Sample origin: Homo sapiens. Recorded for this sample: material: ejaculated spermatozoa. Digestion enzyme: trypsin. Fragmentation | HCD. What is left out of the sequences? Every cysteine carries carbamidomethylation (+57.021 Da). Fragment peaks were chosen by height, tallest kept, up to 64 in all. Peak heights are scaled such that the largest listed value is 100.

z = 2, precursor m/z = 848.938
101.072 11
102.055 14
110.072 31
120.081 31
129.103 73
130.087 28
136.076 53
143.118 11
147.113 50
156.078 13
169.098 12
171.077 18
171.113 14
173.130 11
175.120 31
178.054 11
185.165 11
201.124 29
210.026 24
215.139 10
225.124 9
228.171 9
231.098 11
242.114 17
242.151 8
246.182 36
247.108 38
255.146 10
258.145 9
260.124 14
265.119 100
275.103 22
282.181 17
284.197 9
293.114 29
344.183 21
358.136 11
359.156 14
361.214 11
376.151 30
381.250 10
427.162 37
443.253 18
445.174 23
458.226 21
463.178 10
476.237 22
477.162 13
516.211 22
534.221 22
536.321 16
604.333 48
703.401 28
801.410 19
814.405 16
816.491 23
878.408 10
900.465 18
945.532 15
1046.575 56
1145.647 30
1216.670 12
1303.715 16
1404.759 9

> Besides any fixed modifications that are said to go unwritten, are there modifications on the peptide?
No, there is none to report.

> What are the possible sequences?
EYTSAVTELVKDDVK
Est. probability: 99%

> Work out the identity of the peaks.
102.055: a1
129.103: y1-H2O
130.087: y1-NH3
136.076: immonium Y
143.118: internal AV-CO
147.113: y1
171.113: internal AV
173.130: internal VT-CO
201.124: internal VT
228.171: y2-H2O
231.098: internal TE
242.114: internal TSA-H2O
246.182: y2
258.145: internal SAV
260.124: internal TSA
265.119: a2
275.103: b2-H2O
293.114: b2
344.183: y3-NH3
359.156: internal KDD
376.151: b3-H2O
443.253: internal VTEL
458.226: y4-H2O
476.237: y4
534.221: b5-H2O
604.333: y5
703.401: y6
816.491: y7
945.532: y8
1046.575: y9
1145.647: y10
1303.715: y12
1404.759: y13

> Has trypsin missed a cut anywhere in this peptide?
1 left uncut: after K11.